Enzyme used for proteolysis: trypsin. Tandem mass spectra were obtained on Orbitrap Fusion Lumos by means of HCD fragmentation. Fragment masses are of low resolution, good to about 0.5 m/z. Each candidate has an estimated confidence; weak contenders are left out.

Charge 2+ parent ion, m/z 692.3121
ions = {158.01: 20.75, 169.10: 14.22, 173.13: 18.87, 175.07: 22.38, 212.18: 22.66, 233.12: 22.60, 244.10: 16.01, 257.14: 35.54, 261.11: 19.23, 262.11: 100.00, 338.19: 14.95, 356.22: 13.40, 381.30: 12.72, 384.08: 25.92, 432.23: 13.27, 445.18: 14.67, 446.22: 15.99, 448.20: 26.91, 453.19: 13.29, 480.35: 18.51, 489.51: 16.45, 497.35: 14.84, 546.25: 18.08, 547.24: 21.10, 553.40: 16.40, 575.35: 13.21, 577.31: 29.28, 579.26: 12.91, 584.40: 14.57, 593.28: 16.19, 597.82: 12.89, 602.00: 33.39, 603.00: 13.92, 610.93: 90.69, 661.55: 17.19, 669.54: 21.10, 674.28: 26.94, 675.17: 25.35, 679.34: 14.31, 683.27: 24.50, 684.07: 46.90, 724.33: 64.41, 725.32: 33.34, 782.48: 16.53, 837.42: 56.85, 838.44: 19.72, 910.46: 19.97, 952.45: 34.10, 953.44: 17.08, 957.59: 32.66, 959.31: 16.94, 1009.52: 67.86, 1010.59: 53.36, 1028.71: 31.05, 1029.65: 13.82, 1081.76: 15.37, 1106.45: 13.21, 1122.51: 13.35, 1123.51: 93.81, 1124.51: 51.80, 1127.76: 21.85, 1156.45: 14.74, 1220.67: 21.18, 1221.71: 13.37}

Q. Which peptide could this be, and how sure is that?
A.
1. YPNGDIFEADSR (confident, 99%)

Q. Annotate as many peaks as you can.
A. 175.07 is y(1); 233.12 is a(2); 244.10 is y(2)-H2O or b(2)-NH3; 261.11 is b(2); 262.11 is y(2); 432.23 is b(4); 448.20 is y(4); 547.24 is b(5); 577.31 is y(5); 610.93 is y(11)++; 683.27 is parent-H2O++; 724.33 is y(6); 725.32 is y(6) isotope; 837.42 is y(7); 838.44 is y(7) isotope; 952.45 is y(8); 953.44 is y(8) isotope; 1009.52 is y(9); 1010.59 is y(9) isotope; 1106.45 is y(10)-NH3; 1122.51 is b(10); 1123.51 is y(10); 1124.51 is y(10) isotope; 1220.67 is y(11); 1221.71 is y(11) isotope

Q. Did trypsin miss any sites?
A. It has none.